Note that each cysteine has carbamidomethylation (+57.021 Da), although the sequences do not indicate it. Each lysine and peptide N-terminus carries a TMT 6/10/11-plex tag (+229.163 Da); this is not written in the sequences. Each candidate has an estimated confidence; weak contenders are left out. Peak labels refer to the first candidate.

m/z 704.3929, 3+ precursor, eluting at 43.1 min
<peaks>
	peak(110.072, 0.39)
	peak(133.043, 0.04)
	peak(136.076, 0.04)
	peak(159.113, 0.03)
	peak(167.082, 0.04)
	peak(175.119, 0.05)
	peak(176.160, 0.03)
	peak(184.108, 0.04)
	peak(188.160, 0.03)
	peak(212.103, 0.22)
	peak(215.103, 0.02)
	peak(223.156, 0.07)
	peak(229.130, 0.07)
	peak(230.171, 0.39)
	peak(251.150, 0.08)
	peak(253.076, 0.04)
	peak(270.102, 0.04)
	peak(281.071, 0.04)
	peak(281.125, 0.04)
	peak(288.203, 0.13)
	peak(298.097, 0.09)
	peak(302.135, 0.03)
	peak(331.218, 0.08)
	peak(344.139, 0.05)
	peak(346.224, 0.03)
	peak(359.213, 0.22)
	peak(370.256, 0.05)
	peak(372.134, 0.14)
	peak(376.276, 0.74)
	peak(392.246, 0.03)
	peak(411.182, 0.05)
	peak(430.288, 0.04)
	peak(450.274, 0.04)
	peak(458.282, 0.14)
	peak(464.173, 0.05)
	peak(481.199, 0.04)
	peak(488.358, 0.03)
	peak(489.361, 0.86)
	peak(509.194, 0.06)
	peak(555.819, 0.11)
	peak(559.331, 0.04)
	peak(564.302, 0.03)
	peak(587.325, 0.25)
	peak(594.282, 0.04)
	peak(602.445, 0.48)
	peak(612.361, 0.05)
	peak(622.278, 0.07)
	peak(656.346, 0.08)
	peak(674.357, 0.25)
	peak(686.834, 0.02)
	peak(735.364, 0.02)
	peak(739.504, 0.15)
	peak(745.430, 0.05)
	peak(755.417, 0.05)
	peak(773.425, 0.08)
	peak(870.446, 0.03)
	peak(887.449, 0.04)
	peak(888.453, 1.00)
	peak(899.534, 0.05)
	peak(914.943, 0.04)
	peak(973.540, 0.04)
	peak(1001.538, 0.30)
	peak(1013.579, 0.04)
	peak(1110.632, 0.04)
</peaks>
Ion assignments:
- 110.072: imm. H
- 133.043: imm. C(cam)
- 184.108: int. PN-CO
- 212.103: int. PN
- 215.103: int. VD
- 223.156: int. HL-CO
- 230.171: tag ion
- 251.150: int. HL
- 270.102: int. CH-CO
- 298.097: int. CH
- 302.135: int. SVD
- 331.218: a1
- 359.213: b1
- 370.256: y4++
- 372.134: int. PNC
- 376.276: y1
- 411.182: int. CHL
- 430.288: a2
- 450.274: y5++
- 458.282: b2
- 489.361: y2
- 509.194: int. PNCH
- 555.819: y7++
- 559.331: a3
- 587.325: b3
- 602.445: y3
- 612.361: y8++
- 622.278: int. PNCHL
- 656.346: b4-H2O
- 674.357: b4
- 735.364: int. PNCHLI
- 739.504: y4
- 745.430: a5
- 755.417: b5-H2O
- 773.425: b5
- 870.446: b6-H2O
- 888.453: b6
- 899.534: y5
- 973.540: a7
- 1001.538: b7
- 1013.579: y6
- 1110.632: y7
Hits:
#1 EVESVDLPNCHLIK [99%]
Mods: only the fixed ones
Precursor mass error: +3.3 ppm
Share of listed intensity explained: 88%
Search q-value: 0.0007
Order taken from the database: none

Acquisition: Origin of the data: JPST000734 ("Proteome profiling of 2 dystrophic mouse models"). The sample was prepared from Mus musculus. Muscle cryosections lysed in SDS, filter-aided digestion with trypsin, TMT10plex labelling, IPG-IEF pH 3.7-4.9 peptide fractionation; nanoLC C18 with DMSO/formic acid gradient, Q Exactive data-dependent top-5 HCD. The sample: strain: C57BL/6 background; material: tibialis anterior muscle; health: mixed: healthy and Duchenne muscular dystrophy models; time: 80 weeks of age; multiplexed genotypes: wild type, mdx, mdx52 (3 mice each); fraction: IEF fraction 60. Proteins were subjected to digestion with trypsin. Peptides were fragmented with HCD and the spectra were recorded on Q Exactive.